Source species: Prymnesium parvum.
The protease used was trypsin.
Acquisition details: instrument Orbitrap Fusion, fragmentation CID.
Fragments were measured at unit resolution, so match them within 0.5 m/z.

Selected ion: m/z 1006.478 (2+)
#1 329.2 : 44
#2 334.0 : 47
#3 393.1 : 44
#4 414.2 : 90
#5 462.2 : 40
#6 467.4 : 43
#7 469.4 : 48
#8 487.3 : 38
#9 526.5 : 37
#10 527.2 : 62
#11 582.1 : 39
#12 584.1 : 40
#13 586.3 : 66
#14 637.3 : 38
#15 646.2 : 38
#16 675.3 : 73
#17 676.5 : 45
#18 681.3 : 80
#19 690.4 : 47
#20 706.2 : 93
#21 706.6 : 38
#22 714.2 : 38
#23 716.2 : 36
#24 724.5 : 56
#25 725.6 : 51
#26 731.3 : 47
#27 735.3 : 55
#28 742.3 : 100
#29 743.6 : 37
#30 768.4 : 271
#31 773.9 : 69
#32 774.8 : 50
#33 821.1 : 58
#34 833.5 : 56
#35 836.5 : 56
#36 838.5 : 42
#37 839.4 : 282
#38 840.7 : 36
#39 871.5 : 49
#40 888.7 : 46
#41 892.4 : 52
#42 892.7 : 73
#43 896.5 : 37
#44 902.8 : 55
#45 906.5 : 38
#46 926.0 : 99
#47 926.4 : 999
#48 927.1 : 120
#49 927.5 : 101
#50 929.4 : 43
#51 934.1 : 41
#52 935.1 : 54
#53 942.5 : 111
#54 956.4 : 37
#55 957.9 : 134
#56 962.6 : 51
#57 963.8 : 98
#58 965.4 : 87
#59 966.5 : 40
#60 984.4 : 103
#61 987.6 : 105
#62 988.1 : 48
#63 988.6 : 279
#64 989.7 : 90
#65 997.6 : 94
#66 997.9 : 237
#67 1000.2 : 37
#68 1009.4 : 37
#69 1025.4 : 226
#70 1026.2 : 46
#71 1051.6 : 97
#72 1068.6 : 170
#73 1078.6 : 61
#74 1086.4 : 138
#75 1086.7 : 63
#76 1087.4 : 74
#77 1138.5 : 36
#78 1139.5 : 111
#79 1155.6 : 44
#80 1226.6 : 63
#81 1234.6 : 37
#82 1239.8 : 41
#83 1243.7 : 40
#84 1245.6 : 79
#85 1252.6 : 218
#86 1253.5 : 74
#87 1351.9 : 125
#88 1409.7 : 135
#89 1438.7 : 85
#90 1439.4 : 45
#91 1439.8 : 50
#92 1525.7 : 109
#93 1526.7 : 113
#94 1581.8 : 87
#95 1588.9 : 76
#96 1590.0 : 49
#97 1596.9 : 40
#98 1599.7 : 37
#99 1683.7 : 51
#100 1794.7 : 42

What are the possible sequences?
LSQSASSVNLVSASC(cam)DSTAK, near certain

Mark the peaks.
681.3 y6
768.4 y7
839.4 y8
926.4 y9
1025.4 y10
1138.5 y11
1252.6 y12
1351.9 y13
1438.7 y14
1525.7 y15
1596.9 y16
906.5 y18^2
329.2 b3
487.3 b5
987.6 b10
1086.7 b11
1234.6 y12-18
469.4 b5-18
742.3 b8-18
1068.6 b11-18
1155.6 b12-18
1226.6 b13-18
997.6 parent-18^2
1253.5 y12 isotope
1526.7 y15 isotope

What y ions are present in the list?
y6, y7, y8, y9, y10, y11, y12, y13, y14, y15, y16 and y18.